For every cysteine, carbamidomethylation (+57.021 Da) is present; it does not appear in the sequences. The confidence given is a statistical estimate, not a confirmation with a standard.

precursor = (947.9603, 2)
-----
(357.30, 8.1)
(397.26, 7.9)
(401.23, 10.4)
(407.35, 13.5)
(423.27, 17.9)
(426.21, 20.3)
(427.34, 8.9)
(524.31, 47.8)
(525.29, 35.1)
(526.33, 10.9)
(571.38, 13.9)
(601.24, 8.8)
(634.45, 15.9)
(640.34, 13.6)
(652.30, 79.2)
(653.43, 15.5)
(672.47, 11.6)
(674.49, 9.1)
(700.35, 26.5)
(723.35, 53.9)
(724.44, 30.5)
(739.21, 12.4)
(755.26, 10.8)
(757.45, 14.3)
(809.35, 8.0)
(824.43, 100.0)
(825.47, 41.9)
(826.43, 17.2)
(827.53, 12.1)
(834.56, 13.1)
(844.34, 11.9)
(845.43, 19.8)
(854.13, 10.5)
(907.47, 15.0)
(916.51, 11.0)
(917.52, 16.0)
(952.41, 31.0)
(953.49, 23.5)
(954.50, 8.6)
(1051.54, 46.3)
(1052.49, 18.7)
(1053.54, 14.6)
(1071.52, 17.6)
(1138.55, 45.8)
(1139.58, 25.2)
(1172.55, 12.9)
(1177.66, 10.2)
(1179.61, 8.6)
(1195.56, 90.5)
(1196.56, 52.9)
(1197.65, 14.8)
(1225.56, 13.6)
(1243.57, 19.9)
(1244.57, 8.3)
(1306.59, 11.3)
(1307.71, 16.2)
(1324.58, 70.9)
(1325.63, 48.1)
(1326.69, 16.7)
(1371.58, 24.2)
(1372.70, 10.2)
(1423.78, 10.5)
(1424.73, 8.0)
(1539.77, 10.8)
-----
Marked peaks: 423.27 -> y3 +TFR | 524.31 -> y4 +T | 652.30 -> y5 +Q | 723.35 -> y6 +A | 824.43 -> y7 +T | 952.41 -> y8 +Q | 1051.54 -> y9 +V | 1138.55 -> y10 +S | 1195.56 -> y11 +G | 1324.58 -> y12 +E | 1423.78 -> y13 +V | 357.30 -> b4 | 571.38 -> b6 +DV | 700.35 -> b7 +E | 757.45 -> b8 +G | 844.34 -> b9 +S | 1071.52 -> b11 +VQ | 1172.55 -> b12 +T | 1243.57 -> b13 +A | 1371.58 -> b14 +Q | 1306.59 -> y12-H2O | 739.21 -> b8-H2O | 1225.56 -> b13-H2O | 653.43 -> y5 13C | 724.44 -> y6 13C | 825.47 -> y7 13C | 953.49 -> y8 13C | 1052.49 -> y9 13C | 1139.58 -> y10 13C | 1196.56 -> y11 13C | 1244.57 -> b13 13C | 1325.63 -> y12 13C | 1372.70 -> b14 13C | 1424.73 -> y13 13C
Hits:
1. AVADDVEGSVQTAQTTFR | firm
Mods: none; Precursor mass error: -0.4 ppm; Explained intensity: 73%; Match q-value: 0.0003; From protein: Importin N-terminal domain-containing protein (TCDM_07317, V5BAA2); Location: 454-471; Species: Trypanosoma cruzi; Order not shown by the fragments: A1-D4, T16-R18

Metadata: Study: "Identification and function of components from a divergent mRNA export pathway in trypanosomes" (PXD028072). The sample originates from Trypanosoma cruzi Dm28c. Experimental condition: strain: Dm28c; treatment: pull-down bait TcSub2. The digesting enzyme was trypsin. The peptides were measured on LTQ Orbitrap XL ETD. MS2 resolution: low (0.5 m/z tolerance).